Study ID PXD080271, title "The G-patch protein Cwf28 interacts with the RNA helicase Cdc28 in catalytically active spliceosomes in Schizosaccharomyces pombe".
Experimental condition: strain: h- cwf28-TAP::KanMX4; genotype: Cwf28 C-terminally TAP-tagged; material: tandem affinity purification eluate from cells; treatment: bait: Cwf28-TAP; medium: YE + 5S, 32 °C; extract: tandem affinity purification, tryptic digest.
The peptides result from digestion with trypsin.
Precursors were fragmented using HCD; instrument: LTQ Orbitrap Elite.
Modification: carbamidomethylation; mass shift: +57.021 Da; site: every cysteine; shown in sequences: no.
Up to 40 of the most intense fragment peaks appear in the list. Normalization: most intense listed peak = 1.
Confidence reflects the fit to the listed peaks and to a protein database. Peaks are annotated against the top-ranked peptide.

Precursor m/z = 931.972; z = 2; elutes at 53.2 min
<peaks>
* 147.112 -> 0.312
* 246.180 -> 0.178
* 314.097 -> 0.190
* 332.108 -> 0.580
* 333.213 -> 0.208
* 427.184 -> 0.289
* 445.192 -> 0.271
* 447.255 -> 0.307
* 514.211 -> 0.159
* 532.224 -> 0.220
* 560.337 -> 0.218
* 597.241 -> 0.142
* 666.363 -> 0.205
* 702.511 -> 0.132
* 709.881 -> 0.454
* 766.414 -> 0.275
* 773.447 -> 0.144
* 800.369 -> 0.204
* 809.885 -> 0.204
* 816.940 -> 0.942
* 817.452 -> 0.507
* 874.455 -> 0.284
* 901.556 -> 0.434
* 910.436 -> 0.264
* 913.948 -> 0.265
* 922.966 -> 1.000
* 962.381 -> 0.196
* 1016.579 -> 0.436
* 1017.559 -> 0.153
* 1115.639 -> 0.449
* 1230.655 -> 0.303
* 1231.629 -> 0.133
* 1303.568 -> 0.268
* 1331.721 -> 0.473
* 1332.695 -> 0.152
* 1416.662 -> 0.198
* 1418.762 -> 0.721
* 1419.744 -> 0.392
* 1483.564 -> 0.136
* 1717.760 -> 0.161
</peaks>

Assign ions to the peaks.
- y1 +K, 147.112
- y2 +V, 246.180
- y3 +S, 333.213
- y4 +N, 447.255
- y5 +L, 560.337
- y7 +NV, 773.447
- y8 +K, 901.556
- y9 +D, 1016.579
- y10 +V, 1115.639
- y11 +D, 1230.655
- y12 +T, 1331.721
- y12²⁺, 666.363
- y13 +S, 1418.762
- y13²⁺, 709.881
- y14²⁺ +L, 766.414
- y15²⁺ +T, 816.940
- y16²⁺ +D, 874.455
- b3 +DDT, 332.108
- b4 +L, 445.192
- b5 +S, 532.224
- b9, 962.381
- b13, 1416.662
- b3-H2O, 314.097
- b4-H2O, 427.184
- b5-H2O, 514.211
- b15-H2O²⁺, 800.369
- precursor-H2O²⁺, 922.966

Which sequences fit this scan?
DDTLSTDVDKNVLNSVK
Probability correct: 99%

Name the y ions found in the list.
y1, y2, y3, y4, y5, y7, y8, y9, y10, y11, y12, y13, y14, y15 and y16.

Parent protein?
Pre-mRNA-splicing factor cwf10 (cwf10, O94316), residues 761 to 777.